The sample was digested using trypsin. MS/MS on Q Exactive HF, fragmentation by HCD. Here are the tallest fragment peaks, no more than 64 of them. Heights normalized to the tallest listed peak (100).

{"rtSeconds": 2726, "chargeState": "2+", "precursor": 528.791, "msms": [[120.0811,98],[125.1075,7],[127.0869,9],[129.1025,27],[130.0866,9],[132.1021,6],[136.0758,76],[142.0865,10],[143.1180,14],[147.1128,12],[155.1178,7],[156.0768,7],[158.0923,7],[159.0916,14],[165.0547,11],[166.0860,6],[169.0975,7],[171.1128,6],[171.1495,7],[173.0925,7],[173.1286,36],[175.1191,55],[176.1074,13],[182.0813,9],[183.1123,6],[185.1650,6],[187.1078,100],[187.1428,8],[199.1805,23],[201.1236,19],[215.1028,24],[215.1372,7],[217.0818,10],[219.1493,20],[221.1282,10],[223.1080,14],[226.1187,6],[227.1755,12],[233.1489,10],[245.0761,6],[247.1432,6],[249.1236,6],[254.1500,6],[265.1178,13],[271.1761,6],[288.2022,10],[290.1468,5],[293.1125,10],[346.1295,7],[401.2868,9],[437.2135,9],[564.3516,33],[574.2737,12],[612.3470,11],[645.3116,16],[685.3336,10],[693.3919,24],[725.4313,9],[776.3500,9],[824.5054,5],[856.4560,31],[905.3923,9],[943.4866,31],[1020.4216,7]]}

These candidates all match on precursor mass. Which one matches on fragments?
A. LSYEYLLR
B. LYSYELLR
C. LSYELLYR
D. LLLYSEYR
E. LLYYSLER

Best fit: A
Number of matched b and y ions: 8 for A, 5 for B, 6 for C, 3 for D and 3 for E.

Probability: 0.99
Peaks accounted for: 136.0758 Y immonium | 175.1191 y1 | 173.1286 a2 | 564.3516 y4 | 943.4866 y7 | 856.4560 y6 | 693.3919 y5 | 201.1236 b2 | 288.2022 y2 | 401.2868 y3 | 158.0923 y1-17 | 183.1123 b2-18 | 271.1761 y2-17